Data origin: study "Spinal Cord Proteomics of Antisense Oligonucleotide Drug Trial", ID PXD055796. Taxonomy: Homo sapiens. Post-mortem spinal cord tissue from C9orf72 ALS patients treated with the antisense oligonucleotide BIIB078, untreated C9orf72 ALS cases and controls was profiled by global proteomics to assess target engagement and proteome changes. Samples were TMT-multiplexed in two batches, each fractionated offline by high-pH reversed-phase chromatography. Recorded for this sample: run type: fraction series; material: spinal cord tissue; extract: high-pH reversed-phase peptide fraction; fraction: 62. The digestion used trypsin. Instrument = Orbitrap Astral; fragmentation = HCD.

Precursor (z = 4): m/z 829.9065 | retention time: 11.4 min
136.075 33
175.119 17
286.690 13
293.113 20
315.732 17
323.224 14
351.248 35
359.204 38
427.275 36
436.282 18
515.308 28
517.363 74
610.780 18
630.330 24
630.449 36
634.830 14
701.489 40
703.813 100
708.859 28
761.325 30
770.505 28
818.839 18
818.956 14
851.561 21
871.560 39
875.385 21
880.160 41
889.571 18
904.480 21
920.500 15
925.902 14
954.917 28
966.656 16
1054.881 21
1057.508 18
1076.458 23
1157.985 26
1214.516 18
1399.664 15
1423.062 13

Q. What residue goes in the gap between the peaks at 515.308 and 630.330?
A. A difference of 115.022 is observed; it matches aspartate (D), residue mass 115.027.

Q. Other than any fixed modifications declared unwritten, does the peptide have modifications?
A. Yes, the peptide carries a TMTpro tag on the N-terminus.

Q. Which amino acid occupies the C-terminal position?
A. R, arginine.

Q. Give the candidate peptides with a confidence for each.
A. (tmtpro)-LVIASTLYEDGTLDDGEYNPTDDRPSR 99%

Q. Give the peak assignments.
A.
175.119: y1 +R
359.204: y3 +PS
515.308: y4 +R
630.330: y5 +D
1057.508: y9
610.780: y10++ +Y
703.813: y12++ +GE
761.325: y13++ +D
818.839: y14++ +D
875.385: y15++ +L
925.902: y16++ +T
1076.458: y19++ +EDG
1157.985: y20++ +Y
1214.516: y21++ +L
517.363: b2 +(tmtpro)-LV
630.449: b3 +I
701.489: b4 +A
889.571: b6 +ST
770.505: b5-H2O
871.560: b6-H2O
293.113: int(YE)
136.075: imm(Y)